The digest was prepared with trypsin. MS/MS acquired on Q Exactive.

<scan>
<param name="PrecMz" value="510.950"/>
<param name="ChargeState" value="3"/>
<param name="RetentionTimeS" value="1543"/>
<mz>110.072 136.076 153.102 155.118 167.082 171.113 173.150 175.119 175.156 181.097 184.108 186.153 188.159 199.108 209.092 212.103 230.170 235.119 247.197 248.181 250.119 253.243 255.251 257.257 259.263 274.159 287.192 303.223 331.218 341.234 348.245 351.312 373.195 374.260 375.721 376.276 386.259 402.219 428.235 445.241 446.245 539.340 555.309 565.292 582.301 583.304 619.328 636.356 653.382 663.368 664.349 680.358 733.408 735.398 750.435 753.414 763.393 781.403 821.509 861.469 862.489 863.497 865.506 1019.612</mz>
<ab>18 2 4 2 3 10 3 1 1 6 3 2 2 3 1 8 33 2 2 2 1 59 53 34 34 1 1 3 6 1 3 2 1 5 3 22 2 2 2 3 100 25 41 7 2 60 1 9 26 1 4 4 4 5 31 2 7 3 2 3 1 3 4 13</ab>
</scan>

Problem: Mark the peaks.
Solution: {"immonium H": 110.072, "immonium Y": 136.076, "internal PT-CO": 171.113, "internal PT-H2O": 181.097, "internal PN-CO": 184.108, "internal PT": 199.108, "internal PN": 212.103, "tag ion": 230.170, "internal HP": 235.119, "a1": 303.223, "b1": 331.218, "y4++": 375.721, "y1": 376.276, "b2-H2O": 428.235, "b2": 446.245, "y2": 539.340, "a3": 555.309, "b3-H2O": 565.292, "b3": 583.304, "y3-NH3": 636.356, "y3": 653.382, "b4": 680.358, "y4-NH3": 733.408, "y4": 750.435, "a5": 753.414, "b5-H2O": 763.393, "b5": 781.403}

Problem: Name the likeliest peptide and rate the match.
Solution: (tmt)-TDHPTPNYK(tmt), probability 99%